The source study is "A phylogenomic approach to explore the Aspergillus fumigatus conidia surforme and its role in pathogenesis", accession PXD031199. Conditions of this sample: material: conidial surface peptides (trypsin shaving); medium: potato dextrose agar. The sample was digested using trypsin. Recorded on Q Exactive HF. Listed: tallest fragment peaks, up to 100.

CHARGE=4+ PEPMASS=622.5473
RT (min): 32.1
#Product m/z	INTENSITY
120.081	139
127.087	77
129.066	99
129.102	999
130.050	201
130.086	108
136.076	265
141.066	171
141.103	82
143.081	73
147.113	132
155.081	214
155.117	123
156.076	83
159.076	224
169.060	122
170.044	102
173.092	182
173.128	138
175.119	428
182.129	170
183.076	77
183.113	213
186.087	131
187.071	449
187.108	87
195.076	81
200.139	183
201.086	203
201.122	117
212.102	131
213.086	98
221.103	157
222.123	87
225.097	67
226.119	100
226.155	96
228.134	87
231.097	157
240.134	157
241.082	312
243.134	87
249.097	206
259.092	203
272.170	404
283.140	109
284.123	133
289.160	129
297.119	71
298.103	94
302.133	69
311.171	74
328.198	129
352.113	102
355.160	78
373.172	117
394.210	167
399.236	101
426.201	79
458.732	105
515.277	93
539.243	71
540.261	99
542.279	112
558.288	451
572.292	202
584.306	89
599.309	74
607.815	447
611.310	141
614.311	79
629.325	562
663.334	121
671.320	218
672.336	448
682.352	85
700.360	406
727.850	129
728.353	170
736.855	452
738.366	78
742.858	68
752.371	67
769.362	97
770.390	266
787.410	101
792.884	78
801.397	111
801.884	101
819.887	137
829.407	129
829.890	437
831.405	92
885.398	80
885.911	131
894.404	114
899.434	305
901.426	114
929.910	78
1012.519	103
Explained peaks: 175.119 (y1) | 289.160 (y2) | 187.108 (y4^3) | 787.410 (y6) | 394.210 (y6^2) | 458.732 (y7^2) | 515.277 (y8^2) | 572.292 (y9^2) | 607.815 (y10^2) | 672.336 (y11^2) | 736.855 (y12^2) | 829.890 (y14^2) | 894.404 (y15^2) | 328.198 (b3) | 558.288 (b5) | 629.325 (b6) | 700.360 (b7) | 829.407 (b8) | 542.279 (y4-NH3) | 671.320 (y5-NH3) | 770.390 (y6-NH3) | 899.434 (y7-NH3) | 1012.519 (y8-NH3) | 599.309 (y10-NH3^2) | 663.334 (y11-H2O^2) | 727.850 (y12-H2O^2) | 728.353 (y12-NH3^2) | 885.398 (y15-H2O^2) | 885.911 (y15-NH3^2) | 240.134 (b2-NH3) | 120.081 (b2-H2O^2) | 311.171 (b3-NH3) | 611.310 (b6-H2O) | 682.352 (b7-H2O) | 143.081 (internal AA) | 155.081 (internal AT-H2O) | 159.076 (internal EG-CO) | 169.060 (internal EG-H2O) | 173.092 (internal AT) | 183.076 (internal EA-H2O) | 186.087 (internal AN) | 187.071 (internal EG) | 200.139 (internal NL-CO) | 201.086 (internal EA) | 213.086 (internal TE-H2O) | 228.134 (internal NL) | 231.097 (internal TE) | 241.082 (internal EE-H2O) | 243.134 (internal LE) | 259.092 (internal EE) | 284.123 (internal ATE-H2O) | 302.133 (internal ATE) | 373.172 (internal ATEA)
Plausible peptides:
#1 KQATEAAEGEEEANLEVENRNR (0.99)
Modified residues: none
Calculated monoisotopic mass: 2486.1633 Da
Precursor mass error: -1.3 ppm
Cleavages seen: 15 of 21
Measured neutral mass: 2486.160 Da
Order taken from the database: K1-A3, T4-E5, G9-E10, V17-E18, N19-R20